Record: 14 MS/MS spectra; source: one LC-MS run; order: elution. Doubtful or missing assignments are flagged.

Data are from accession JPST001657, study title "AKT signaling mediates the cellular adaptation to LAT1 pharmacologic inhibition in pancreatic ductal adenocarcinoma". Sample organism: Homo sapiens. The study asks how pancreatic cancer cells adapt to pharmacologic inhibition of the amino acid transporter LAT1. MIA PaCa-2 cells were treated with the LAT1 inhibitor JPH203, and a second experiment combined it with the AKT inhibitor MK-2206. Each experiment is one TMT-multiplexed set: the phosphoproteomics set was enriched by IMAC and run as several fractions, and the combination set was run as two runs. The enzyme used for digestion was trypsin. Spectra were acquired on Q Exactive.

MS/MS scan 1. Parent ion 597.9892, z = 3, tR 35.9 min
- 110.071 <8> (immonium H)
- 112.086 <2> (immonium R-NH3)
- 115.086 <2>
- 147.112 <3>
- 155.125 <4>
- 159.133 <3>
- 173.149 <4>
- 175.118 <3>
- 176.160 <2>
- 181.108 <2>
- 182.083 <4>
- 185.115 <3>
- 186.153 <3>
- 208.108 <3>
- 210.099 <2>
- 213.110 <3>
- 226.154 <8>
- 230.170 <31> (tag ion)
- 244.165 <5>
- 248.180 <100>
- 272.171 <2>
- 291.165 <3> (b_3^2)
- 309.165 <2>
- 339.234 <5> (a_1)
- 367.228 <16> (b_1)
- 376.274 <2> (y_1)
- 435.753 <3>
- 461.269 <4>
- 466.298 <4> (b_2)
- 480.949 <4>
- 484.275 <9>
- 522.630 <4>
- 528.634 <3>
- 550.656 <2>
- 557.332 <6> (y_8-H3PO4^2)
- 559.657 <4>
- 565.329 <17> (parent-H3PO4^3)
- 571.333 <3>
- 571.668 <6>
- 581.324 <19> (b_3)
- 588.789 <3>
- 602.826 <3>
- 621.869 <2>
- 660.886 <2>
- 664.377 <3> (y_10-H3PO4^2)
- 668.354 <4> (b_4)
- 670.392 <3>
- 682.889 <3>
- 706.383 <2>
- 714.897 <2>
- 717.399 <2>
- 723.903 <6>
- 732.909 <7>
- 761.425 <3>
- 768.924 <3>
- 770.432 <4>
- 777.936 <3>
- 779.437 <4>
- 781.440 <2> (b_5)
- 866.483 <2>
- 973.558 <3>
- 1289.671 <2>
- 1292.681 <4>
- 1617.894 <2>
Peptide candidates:
#1 [TMT6plex]-HVDSLSQRS[Phospho]PK[TMT6plex] - likely, 80%
#2 [TMT6plex]-HVDSLS[Phospho]QRSPK[TMT6plex] - long shot, 20%
These differ only in where the modification sits.
Protein: Septin-9 (SEPTIN9, Q9UHD8)

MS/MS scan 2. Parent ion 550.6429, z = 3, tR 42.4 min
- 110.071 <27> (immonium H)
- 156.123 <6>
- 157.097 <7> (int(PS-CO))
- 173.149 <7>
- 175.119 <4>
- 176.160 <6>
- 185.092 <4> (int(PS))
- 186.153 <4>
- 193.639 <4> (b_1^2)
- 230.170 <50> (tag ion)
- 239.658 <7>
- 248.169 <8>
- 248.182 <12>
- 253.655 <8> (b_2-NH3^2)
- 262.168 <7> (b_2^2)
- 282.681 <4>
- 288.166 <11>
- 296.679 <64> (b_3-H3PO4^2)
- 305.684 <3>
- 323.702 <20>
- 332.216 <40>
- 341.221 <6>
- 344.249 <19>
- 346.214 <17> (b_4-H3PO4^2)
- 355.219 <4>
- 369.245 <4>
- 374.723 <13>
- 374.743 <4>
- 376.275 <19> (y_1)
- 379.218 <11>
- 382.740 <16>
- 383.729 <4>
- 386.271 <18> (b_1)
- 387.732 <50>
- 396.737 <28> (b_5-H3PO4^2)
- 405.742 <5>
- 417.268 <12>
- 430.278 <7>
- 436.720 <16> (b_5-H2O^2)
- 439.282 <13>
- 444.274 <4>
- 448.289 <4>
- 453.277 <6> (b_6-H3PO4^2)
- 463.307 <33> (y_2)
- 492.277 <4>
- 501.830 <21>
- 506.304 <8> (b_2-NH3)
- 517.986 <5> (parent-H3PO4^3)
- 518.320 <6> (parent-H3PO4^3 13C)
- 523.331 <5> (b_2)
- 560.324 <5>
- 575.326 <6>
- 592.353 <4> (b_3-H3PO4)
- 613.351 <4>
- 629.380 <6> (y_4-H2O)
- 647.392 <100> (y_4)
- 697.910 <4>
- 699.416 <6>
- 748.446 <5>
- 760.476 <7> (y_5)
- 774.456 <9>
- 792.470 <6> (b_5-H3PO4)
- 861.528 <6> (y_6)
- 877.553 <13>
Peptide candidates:
#1 [TMT6plex]-RHS[Phospho]VTLPSSK[TMT6plex] - very likely, 95%
Elemental formula: C63[13C]8H123N18[15N]2O22P; Backbone bonds with an ion: 7 of 9; Protein: mRNA decay activator protein ZFP36L1 (ZFP36L1, Q07352)

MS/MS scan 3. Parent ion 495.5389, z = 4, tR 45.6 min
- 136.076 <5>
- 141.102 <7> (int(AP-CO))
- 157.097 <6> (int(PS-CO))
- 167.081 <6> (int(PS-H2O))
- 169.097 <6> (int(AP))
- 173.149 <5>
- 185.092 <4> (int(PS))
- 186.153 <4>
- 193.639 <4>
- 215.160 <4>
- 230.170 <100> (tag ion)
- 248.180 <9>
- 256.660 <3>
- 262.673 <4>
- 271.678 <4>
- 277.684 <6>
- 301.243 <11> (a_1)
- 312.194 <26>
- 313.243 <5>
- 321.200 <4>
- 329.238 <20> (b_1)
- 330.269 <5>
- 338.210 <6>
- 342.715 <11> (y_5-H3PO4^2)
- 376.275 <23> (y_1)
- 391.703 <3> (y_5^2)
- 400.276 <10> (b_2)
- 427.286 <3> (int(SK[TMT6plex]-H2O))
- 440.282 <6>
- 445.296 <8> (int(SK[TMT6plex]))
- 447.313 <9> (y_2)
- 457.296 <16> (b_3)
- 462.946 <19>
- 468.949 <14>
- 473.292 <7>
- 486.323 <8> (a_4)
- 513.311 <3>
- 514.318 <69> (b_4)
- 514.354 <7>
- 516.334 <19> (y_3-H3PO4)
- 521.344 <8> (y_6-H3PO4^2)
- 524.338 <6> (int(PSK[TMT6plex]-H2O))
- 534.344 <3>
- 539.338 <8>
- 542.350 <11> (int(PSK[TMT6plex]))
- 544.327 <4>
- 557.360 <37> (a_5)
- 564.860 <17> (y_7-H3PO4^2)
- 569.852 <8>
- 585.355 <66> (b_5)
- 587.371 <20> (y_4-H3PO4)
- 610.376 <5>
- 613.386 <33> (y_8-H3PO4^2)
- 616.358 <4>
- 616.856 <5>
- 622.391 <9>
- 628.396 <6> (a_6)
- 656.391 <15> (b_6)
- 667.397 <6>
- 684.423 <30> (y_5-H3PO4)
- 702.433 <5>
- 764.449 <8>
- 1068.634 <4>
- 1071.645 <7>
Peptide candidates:
#1 [TMT6plex]-VAGGAAPSK[TMT6plex]PAS[Phospho]AK[TMT6plex] - near certain, 99%
Elemental formula: C76[13C]12H151N19[15N]3O26P; Backbone bonds with an ion: 9 of 13; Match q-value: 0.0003; Protein: Nucleolar and coiled-body phosphoprotein 1 (NOLC1, Q14978)

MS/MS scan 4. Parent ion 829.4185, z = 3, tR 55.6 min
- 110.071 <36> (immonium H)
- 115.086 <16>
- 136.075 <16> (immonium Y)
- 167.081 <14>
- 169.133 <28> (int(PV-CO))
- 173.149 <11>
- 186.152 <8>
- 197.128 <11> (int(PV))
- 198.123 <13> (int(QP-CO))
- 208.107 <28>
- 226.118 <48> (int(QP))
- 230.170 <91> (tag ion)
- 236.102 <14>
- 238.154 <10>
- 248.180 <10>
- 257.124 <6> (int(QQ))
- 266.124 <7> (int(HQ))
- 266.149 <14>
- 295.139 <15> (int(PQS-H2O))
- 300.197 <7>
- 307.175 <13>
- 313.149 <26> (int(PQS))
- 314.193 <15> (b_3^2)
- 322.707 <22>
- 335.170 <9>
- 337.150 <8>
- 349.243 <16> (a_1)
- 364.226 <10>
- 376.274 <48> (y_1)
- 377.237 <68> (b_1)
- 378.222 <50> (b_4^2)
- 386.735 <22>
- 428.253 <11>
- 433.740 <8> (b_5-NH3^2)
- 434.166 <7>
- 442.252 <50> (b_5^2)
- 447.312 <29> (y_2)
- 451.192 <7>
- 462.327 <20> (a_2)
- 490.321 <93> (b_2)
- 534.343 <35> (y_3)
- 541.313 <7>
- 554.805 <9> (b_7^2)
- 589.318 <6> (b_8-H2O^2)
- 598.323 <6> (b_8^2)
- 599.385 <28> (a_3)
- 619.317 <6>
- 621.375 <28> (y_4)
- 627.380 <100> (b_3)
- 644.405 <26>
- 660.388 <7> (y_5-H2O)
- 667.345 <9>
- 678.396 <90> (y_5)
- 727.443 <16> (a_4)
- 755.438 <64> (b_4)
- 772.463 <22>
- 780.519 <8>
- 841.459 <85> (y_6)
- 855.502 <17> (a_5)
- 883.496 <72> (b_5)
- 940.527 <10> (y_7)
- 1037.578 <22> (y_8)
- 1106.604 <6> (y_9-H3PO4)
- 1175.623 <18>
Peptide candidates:
#1 [TMT6plex]-FIHQQPQSSS[Phospho]PVYGSSAK[TMT6plex] - likely, 80%
#2 [TMT6plex]-FIHQQPQSS[Phospho]SPVYGSSAK[TMT6plex] - long shot, 10%
#3 [TMT6plex]-FIHQQPQS[Phospho]SSPVYGSSAK[TMT6plex] - long shot, 10%
These differ only in where the modification sits.
Protein: Paxillin (PXN, P49023)

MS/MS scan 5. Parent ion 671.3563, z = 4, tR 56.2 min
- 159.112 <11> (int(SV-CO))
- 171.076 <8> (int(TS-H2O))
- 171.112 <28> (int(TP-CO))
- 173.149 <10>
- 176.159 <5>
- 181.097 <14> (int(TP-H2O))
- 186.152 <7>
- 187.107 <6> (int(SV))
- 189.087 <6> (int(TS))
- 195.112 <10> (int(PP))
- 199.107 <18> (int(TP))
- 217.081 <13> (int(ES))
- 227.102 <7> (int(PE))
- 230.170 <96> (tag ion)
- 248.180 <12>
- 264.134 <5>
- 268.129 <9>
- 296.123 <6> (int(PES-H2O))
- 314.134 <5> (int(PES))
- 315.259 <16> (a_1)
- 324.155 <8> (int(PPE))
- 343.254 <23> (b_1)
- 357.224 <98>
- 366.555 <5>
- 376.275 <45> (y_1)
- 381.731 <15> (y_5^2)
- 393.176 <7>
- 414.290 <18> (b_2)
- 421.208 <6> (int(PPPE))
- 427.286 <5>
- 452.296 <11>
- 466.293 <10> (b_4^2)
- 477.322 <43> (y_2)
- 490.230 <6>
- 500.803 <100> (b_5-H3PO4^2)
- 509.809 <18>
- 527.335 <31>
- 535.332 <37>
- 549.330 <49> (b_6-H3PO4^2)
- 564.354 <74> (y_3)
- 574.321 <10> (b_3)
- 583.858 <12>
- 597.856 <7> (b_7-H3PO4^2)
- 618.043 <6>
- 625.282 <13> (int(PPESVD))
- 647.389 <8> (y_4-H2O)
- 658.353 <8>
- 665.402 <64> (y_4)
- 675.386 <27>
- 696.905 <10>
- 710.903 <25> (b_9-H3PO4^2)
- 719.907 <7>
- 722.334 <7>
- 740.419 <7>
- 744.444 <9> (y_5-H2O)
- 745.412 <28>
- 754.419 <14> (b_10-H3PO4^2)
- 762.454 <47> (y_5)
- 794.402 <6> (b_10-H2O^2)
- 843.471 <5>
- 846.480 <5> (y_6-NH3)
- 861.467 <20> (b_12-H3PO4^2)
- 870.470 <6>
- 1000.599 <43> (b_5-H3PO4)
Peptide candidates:
#1 [TMT6plex]-IAC[Carbamidomethyl]K[TMT6plex]S[Phospho]PPPESVDTPTSTK[TMT6plex] - near certain, 99%
Elemental formula: C105[13C]12H196N24[15N]3O39PS; Backbone bonds with an ion: 9 of 17; Protein: Proliferation marker protein Ki-67 (MKI67, P46013)

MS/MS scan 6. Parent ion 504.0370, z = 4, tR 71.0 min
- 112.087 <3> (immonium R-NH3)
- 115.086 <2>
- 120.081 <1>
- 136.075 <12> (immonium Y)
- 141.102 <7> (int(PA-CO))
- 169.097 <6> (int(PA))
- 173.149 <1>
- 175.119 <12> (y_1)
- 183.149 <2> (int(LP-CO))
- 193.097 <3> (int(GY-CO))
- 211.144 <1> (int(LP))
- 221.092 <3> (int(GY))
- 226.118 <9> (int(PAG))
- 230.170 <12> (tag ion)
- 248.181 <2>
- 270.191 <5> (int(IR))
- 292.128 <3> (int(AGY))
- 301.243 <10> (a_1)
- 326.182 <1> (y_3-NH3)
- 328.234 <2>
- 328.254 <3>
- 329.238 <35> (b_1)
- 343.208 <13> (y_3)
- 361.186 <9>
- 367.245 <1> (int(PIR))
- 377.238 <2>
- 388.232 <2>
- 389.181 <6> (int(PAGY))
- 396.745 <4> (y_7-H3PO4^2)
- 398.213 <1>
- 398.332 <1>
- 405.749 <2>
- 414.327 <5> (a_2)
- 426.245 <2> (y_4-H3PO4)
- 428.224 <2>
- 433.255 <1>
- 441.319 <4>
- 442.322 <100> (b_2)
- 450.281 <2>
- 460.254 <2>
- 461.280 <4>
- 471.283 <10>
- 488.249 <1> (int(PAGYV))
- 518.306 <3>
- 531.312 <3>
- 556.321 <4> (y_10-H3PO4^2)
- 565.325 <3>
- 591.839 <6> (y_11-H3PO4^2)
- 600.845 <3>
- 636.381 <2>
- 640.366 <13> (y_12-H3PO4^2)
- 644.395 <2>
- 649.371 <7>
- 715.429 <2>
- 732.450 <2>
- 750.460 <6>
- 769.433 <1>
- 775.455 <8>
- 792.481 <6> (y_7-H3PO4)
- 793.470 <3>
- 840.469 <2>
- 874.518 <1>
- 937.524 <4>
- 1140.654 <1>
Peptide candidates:
#1 [TMT6plex]-VLPPPAGYVPIRT[Phospho]PAR - near certain, 99%
Elemental formula: C88[13C]4H151N23[15N]O24P; Backbone bonds with an ion: 4 of 15; Protein: Splicing factor 3B subunit 1 (SF3B1, O75533)

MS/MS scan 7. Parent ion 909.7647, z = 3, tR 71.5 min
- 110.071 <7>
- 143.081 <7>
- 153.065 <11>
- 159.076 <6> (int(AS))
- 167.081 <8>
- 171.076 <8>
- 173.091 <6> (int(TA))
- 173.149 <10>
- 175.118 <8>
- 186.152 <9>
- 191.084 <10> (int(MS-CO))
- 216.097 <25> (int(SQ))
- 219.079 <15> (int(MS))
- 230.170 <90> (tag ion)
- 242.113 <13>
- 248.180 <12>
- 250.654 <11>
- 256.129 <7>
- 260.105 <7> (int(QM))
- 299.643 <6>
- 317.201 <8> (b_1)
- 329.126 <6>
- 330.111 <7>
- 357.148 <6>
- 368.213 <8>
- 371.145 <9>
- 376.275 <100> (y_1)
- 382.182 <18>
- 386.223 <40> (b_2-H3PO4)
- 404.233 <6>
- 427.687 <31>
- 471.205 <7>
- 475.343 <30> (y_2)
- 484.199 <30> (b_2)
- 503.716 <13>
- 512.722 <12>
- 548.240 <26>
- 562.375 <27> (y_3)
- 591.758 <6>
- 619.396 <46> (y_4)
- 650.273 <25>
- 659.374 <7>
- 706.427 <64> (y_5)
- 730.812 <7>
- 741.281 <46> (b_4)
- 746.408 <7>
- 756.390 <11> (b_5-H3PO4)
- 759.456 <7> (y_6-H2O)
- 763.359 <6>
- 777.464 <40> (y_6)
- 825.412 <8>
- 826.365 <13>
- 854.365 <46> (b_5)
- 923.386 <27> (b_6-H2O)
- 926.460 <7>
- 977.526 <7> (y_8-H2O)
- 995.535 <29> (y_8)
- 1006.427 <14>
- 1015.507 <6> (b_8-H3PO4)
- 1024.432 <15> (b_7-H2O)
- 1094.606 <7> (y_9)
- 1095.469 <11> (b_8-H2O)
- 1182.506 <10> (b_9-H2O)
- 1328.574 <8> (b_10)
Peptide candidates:
#1 [TMT6plex]-SS[Phospho]PC[Carbamidomethyl]LSTASQMSSVSMASGSVK[TMT6plex] - near certain, 98%
Elemental formula: C102[13C]8H190N27[15N]2O42PS3; Backbone bonds with an ion: 13 of 21; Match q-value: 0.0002; Protein: Calmodulin-regulated spectrin-associated protein 1 (CAMSAP1, Q5T5Y3)

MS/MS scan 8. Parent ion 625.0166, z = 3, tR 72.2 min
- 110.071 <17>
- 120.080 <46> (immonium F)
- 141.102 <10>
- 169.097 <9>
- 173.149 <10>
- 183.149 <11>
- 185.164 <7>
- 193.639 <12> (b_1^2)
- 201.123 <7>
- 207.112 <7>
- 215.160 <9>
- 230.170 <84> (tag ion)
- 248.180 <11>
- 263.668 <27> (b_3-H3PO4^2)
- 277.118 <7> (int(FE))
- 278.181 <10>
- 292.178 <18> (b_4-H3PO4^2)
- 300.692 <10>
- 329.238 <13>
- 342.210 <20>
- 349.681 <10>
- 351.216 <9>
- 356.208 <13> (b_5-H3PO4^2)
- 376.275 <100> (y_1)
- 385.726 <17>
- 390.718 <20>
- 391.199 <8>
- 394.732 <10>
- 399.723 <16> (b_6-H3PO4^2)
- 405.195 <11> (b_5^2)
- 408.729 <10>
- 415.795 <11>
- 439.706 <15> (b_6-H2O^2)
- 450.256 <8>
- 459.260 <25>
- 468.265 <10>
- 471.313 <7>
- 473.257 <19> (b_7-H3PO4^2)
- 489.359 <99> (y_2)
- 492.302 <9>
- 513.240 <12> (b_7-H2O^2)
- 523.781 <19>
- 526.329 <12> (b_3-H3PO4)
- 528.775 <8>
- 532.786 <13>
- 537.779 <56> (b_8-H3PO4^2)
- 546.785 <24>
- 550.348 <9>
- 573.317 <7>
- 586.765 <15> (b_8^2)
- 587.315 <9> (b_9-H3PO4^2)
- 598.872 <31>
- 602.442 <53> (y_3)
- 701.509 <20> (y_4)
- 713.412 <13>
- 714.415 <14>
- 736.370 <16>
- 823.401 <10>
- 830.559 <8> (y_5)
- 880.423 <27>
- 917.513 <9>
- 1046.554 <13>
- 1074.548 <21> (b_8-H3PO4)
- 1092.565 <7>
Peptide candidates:
#1 [TMT6plex]-RAS[Phospho]GQSFEVILK[TMT6plex] - near certain, 99%
Elemental formula: C75[13C]8H140N19[15N]2O25P; Backbone bonds with an ion: 7 of 11; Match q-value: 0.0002; Protein: Stathmin-3 (STMN3, Q9NZ72)

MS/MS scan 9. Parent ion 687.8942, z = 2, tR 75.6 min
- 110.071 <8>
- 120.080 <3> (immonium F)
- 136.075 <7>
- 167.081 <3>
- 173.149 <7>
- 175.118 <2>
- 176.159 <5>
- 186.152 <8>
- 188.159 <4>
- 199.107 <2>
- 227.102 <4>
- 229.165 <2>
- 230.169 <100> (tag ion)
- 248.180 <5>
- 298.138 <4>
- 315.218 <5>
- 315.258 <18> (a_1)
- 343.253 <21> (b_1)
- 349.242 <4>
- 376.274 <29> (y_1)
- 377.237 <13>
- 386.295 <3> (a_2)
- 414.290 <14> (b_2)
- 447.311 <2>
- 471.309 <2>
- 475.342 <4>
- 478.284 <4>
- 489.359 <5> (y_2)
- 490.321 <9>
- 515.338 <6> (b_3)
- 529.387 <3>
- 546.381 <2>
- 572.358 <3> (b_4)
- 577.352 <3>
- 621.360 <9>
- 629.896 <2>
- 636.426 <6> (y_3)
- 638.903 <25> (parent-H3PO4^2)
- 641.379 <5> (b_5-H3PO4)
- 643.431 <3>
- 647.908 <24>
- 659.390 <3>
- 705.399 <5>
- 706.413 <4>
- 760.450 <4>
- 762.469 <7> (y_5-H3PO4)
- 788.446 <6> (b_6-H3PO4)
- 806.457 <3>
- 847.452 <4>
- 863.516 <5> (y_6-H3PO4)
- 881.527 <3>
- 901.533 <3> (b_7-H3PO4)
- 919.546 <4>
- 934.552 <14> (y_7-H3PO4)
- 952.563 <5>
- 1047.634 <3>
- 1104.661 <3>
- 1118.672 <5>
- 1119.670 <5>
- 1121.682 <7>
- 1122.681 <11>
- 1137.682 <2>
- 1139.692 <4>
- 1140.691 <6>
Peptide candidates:
#1 [TMT6plex]-IATGS[Phospho]FLK[TMT6plex] - near certain, 99%
Elemental formula: C55[13C]8H106N11[15N]2O18P; Backbone bonds with an ion: 7 of 7; Protein: Bifunctional phosphoribosylaminoimidazole carboxylase/phosphoribosylaminoimidazole succinocarboxamide synthetase (PAICS, P22234)

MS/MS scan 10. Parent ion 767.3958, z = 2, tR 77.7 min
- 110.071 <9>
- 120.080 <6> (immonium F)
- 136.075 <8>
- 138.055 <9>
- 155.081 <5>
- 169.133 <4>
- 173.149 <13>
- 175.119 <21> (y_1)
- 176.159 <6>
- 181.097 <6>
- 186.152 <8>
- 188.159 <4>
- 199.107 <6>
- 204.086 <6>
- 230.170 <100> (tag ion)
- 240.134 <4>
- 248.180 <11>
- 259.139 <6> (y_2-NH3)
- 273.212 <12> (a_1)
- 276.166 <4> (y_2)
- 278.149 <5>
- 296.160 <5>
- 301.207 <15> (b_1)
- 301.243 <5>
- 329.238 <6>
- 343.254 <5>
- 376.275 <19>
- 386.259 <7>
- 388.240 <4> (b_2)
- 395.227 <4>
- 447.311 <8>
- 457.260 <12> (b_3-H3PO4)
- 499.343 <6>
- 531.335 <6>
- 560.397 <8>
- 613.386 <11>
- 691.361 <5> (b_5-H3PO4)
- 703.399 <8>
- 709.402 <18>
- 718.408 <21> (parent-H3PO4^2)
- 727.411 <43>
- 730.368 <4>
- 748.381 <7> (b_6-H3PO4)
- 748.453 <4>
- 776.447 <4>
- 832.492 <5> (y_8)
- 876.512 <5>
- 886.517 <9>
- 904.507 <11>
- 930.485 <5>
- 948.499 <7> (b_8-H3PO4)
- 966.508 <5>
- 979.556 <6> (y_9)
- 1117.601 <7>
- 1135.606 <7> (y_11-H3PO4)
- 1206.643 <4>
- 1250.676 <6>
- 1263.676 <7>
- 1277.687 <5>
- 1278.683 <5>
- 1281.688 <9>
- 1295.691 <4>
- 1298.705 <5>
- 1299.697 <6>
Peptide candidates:
#1 [TMT6plex]-ASS[Phospho]FSGISVLTR - near certain, 98%
Elemental formula: C61[13C]4H110N16[15N]O23P; Backbone bonds with an ion: 6 of 11; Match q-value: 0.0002; Protein: R3H domain-containing protein 1 (R3HDM1, Q15032)

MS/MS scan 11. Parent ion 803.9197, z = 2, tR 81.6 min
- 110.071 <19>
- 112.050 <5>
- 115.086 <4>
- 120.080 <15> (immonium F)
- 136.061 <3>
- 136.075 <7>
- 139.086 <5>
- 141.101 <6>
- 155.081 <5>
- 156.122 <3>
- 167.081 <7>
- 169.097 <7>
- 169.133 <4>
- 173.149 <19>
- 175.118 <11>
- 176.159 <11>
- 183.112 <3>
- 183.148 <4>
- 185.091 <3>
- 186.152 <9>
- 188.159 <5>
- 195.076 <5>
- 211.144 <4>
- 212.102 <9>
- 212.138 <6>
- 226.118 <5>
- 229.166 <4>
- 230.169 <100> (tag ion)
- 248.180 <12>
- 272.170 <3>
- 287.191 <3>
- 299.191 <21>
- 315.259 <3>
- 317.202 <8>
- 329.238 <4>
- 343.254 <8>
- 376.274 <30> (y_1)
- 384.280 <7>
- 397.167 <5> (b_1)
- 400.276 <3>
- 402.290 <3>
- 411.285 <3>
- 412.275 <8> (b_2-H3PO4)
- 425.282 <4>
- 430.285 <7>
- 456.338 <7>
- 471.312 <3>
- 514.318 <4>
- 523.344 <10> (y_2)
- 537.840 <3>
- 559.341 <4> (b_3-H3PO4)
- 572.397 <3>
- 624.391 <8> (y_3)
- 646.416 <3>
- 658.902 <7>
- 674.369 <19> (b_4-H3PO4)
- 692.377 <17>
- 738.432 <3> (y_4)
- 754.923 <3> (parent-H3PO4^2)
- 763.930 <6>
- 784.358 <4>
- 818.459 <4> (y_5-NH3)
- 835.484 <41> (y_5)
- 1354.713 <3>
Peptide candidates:
#1 [TMT6plex]-S[Phospho]IFDPNTFK[TMT6plex] - near certain, 99%
Elemental formula: C66[13C]8H114N13[15N]2O22P; Backbone bonds with an ion: 6 of 8; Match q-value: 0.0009; Protein: Disks large homolog 5 (DLG5, Q8TDM6)

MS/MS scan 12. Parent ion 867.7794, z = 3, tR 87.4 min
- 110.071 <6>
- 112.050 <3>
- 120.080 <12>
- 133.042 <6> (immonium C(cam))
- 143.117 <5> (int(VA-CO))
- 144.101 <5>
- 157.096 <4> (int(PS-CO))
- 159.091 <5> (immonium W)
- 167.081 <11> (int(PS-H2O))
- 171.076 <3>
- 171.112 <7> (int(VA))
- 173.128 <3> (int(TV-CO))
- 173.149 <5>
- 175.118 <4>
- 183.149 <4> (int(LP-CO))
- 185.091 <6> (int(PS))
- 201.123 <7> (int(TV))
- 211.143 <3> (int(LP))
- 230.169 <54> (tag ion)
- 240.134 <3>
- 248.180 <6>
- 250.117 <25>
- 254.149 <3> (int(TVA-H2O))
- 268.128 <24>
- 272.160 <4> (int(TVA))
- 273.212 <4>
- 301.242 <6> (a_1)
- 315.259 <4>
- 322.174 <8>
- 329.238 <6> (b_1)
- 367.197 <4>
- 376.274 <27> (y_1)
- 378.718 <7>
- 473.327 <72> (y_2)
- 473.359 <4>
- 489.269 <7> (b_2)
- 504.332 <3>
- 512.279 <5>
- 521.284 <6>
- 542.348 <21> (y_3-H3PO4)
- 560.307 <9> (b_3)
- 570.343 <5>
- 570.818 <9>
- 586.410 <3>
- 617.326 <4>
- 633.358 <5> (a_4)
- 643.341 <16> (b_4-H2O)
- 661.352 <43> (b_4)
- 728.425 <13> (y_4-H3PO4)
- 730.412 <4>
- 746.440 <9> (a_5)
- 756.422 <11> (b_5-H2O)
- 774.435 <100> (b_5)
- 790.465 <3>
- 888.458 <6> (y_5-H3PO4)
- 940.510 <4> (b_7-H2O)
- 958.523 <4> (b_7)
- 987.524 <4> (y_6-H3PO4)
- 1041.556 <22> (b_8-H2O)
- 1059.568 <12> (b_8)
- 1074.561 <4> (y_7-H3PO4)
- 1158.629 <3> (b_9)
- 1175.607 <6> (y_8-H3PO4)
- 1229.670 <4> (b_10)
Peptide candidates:
#1 [TMT6plex]-VC[Carbamidomethyl]ATLPSTVAVTSVC[Carbamidomethyl]WS[Phospho]PK[TMT6plex] - near certain, 98%
Elemental formula: C106[13C]8H188N25[15N]2O35PS2; Backbone bonds with an ion: 11 of 18; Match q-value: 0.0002; Protein: Nuclear pore complex protein Nup214 (NUP214, P35658)

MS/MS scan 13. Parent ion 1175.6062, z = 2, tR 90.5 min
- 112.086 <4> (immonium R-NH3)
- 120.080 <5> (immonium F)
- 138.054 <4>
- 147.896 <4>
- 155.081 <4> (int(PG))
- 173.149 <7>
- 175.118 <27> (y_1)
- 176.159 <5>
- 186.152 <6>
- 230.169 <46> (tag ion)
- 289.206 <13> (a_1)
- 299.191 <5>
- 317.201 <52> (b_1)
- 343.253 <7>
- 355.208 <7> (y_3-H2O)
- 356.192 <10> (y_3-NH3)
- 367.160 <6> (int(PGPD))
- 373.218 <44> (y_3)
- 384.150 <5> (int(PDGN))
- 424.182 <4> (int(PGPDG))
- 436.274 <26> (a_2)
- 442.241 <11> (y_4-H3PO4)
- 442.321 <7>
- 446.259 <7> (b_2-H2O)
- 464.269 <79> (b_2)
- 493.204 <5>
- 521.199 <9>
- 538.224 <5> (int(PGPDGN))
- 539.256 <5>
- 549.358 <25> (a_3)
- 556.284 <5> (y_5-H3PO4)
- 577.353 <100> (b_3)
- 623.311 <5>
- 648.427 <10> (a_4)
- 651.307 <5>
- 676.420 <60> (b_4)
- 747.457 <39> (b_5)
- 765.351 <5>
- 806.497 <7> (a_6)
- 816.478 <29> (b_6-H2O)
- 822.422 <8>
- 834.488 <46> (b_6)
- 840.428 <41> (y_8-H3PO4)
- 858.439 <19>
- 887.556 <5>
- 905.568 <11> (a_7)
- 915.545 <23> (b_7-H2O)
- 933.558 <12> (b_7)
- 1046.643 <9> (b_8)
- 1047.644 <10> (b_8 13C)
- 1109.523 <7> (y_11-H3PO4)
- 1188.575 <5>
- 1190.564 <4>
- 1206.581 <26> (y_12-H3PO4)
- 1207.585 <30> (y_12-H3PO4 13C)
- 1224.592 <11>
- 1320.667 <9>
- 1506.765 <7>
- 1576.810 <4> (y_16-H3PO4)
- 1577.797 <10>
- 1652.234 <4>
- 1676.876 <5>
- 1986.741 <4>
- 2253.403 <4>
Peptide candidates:
#1 [TMT6plex]-SFLVASVLPGPDGNINS[Phospho]PTR - near certain, 99%
Elemental formula: C98[13C]4H166N26[15N]O34P; Backbone bonds with an ion: 10 of 19; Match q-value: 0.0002; Protein: Pogo transposable element with ZNF domain (POGZ, Q7Z3K3)

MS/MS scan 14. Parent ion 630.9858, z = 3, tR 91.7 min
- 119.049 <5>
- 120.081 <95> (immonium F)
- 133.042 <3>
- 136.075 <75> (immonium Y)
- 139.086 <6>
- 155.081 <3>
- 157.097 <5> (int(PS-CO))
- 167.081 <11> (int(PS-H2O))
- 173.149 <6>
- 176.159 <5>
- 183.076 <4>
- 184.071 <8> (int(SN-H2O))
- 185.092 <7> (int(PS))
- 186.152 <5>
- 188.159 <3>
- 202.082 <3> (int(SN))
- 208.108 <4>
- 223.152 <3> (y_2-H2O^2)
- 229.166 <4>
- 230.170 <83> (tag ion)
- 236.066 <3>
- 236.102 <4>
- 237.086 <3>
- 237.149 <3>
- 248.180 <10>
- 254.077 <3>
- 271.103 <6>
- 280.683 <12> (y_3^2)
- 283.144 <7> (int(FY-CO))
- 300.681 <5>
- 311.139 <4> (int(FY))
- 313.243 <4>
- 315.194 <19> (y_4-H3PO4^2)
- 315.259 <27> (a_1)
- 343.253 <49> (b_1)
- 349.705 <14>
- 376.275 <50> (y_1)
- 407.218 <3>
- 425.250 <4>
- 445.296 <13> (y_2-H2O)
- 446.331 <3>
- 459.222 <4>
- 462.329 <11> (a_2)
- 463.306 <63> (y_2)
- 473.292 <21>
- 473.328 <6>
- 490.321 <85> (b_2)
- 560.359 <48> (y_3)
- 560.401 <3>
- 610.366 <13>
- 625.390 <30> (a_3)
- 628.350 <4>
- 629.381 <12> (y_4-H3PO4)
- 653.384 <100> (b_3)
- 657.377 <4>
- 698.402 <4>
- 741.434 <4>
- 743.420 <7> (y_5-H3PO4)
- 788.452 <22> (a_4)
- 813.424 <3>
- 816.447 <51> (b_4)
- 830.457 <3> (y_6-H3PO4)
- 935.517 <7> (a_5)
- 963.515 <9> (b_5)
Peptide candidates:
#1 [TMT6plex]-IFYYFSNS[Phospho]PSK[TMT6plex] - near certain, 98%
Elemental formula: C82[13C]8H130N15[15N]2O25P; Backbone bonds with an ion: 8 of 10; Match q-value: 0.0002; Protein: Retinoblastoma-like protein 2 (RBL2, Q08999)